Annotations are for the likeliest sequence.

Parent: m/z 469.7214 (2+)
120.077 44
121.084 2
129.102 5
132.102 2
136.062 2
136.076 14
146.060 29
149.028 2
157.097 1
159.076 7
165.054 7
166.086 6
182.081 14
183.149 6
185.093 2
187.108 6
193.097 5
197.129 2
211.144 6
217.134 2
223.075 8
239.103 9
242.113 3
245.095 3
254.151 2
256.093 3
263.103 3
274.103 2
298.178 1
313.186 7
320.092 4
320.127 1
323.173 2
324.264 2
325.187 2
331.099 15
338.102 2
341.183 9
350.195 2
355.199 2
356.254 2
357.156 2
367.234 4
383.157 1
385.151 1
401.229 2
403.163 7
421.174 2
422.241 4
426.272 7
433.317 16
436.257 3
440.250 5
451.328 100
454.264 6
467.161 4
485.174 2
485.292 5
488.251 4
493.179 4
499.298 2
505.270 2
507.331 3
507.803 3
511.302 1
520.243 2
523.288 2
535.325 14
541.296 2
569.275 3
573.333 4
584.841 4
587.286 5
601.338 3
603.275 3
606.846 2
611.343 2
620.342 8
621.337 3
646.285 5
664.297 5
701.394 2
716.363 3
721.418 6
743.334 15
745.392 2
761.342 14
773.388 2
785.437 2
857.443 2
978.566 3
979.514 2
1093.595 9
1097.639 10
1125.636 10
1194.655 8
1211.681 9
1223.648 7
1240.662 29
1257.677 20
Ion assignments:
y2-64 159.076
a2 183.149
b2 211.144
y2 223.075
y3-64 274.103
b3 298.178
y3-18 320.092
y3 338.102
b4 355.199
y4-64 421.174
a5 426.272
b5-18 436.257
b5 454.264
y4-18 467.161
y4 485.174
y5-64 520.243
b6 601.338
y7-64 664.297
b7 716.363
a8 745.392
b8 773.388
Shortlist:
#1 LPSGVFDGM(ox) (0.90)
Mods: oxidation on M9; Molecular formula: C41H63N9O14S; Precursor mass error: +7.2 ppm; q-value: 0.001; Protein match: Toll-like receptor 7 (TLR7, Q9NYK1); Protein positions: 665-673; Measured neutral mass: 937.428 Da

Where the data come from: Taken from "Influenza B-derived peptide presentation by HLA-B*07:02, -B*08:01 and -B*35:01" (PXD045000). Organism: Homo sapiens. Recorded for this sample: strain: C1R.B*35:01; material: B-lymphoblastoid cells; genotype: transfected with HLA-B*35:01; treatment: uninfected; extract: HLA class I peptides immunopurified with W6/32 antibody; fraction: pool 3. Digestion enzyme: none used. The instrument in this experiment was Q Exactive.